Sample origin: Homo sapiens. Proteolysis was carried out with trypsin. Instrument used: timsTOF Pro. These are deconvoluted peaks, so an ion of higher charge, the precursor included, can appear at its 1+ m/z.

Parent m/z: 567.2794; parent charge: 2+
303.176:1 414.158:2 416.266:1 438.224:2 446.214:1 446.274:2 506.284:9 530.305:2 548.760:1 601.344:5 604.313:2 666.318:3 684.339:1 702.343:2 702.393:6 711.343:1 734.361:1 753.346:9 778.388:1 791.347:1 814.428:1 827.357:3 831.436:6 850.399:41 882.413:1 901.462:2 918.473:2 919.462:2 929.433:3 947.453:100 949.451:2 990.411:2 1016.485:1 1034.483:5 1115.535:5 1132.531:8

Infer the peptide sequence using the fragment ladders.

Converting the precursor at m/z 567.2794 (2+) to neutral mass gives 1132.544 Da.

With water plus a proton (19.018) as the starting point, the y ladder from the C-terminus reads:
y(n) 506.284: +487.266 = a stretch of undetermined residues
y(n) 666.318: +160.034 = C(+57.02)
y(n) 753.346: +87.028 = S
y(n) 850.399: +97.053 = P
y(n) 947.453: +97.054 = P
y(n) 1034.483: +87.030 = S
Remainder from the last y ion to MH+: 99.07 = V

These steps get as far as VSPPSC(+57.02)(487.266 Da), leaving the gaps open.

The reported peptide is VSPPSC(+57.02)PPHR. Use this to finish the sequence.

- PPHR: calculated 487.266, observed 487.266
Peptide mass: 1132.545 Da (calculated).

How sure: 99%
Fragment assignments: 506.284 is y4, 666.318 is y5, 753.346 is y6, 850.399 is y7, 947.453 is y8, 1034.483 is y9